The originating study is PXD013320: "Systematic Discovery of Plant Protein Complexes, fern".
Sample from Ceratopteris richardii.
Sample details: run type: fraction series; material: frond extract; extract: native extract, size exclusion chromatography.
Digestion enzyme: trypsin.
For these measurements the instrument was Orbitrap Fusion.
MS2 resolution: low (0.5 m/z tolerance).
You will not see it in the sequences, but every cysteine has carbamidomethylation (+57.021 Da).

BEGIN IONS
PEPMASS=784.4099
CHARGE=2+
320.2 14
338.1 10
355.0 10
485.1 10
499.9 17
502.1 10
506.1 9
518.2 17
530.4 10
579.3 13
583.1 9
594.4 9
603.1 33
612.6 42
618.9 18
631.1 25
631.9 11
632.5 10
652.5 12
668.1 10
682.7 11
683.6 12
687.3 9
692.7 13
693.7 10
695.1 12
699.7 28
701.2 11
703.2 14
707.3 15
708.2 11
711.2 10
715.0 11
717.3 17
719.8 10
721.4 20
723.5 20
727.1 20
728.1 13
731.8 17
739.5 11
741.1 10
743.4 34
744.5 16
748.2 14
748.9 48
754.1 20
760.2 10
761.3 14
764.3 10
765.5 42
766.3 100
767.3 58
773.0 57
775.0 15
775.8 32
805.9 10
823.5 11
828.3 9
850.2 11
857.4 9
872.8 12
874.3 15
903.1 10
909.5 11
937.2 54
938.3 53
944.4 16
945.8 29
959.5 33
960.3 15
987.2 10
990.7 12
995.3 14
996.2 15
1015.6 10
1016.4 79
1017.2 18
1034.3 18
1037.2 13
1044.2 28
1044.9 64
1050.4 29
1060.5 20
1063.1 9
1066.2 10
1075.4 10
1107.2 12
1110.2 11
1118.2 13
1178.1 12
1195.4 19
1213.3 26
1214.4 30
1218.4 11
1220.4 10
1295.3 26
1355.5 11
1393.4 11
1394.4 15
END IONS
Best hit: GLLAYLNEDQLYR
How sure: 90%
Modifications: none
Chemical formula: C71H110N18O22
Explained intensity: 10%
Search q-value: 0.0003
Protein: Glucose-6-phosphate 1-dehydrogenase (KP509_04G083200, A0A8T2UYT3)
Organism: Ceratopteris richardii
Peak assignments: 338.1: y2 +YR | 937.2: y7 | 1050.4: y8 +L | 1213.3: y9 +Y | 355.0: b4 | 518.2: b5 +Y | 631.1: b6 +L | 874.3: b8 +NE | 1393.4: b12